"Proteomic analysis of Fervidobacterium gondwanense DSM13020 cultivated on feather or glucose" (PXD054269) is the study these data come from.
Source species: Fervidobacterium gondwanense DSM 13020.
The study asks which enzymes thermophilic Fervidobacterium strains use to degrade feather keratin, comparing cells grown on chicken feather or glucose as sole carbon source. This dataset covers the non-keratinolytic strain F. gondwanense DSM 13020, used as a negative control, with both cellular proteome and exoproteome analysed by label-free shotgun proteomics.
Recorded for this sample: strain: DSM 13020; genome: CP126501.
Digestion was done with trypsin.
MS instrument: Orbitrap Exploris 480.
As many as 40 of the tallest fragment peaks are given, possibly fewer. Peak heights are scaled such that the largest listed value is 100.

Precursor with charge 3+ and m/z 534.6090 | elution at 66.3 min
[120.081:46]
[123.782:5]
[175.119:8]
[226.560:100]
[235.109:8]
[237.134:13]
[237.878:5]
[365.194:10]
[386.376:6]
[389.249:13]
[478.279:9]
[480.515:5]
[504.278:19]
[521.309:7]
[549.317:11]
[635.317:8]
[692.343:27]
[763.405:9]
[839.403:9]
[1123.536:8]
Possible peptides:
1. VHQLAVDFGMDTLR [0.99]
PTMs: none
Molecular formula: C70H112N20O21S
Calculated monoisotopic mass: 1600.8032 Da
Bond coverage: 10 of 13
Source protein: Beta-glucosidase/6-phospho-beta-glucosidase/beta-galactosidase (SAMN02745226_00405, A0A1M7S144)
Matched peaks:
ion	m/z
imm(F)	120.08
y1+	175.12
b2+	237.13
b3+	365.19
y3+	389.25
b4+	478.28
y4+	504.28
b5+	549.32
y5+	635.32
y6+	692.34
b7+	763.41
y7+	839.40